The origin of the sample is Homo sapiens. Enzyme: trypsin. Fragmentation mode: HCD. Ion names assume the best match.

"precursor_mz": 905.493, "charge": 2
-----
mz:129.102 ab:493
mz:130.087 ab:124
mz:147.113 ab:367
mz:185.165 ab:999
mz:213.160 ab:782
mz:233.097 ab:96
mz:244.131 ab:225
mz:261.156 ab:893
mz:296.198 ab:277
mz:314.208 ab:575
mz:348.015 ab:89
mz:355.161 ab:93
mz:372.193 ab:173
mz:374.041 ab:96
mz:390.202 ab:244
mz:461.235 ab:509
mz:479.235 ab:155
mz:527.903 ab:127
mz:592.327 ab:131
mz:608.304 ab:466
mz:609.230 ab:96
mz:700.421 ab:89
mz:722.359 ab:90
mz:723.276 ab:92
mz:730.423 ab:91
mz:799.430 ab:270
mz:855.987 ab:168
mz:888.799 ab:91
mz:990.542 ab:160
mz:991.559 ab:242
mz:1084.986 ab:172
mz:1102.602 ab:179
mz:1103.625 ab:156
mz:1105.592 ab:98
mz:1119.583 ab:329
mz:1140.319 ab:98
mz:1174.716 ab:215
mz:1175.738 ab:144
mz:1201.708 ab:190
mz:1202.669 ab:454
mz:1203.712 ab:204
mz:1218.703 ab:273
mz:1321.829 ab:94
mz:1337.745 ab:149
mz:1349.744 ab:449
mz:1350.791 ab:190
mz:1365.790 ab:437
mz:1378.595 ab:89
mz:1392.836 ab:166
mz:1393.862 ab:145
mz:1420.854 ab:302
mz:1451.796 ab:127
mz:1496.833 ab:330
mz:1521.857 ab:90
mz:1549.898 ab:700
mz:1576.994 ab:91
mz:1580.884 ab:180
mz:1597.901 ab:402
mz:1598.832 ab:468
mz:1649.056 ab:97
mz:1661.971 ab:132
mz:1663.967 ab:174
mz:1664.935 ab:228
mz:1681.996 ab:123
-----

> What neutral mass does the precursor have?
Take the m/z, subtract 1.00728, multiply what remains by 2, and you get 1808.971 Da.

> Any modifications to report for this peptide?
None.

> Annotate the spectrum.
y1 +K = 147.11, y2 +N = 261.16, y3 +E = 390.20, y4 +A = 461.24, y5 +F = 608.30, y9 = 1119.58, b2 +VI = 213.16, b3 +T = 314.21, b5 +MF = 592.33, b10 = 1202.67, b11 +F = 1349.74, y1-18 = 129.10, y1-17 = 130.09, y2-17 = 244.13, y3-18 = 372.19, b3-18 = 296.20, a2 = 185.17, int(TM) = 233.10, int(TMFV) = 479.24

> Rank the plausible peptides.
1. VITMFVQRQVFAENK | 0.99

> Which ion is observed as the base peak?
Ion: a2. m/z: 185.165. Corresponds to the first 2 residues (VI), charge 1+, minus CO.

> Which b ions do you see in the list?
b2, b3, b5, b10 and b11.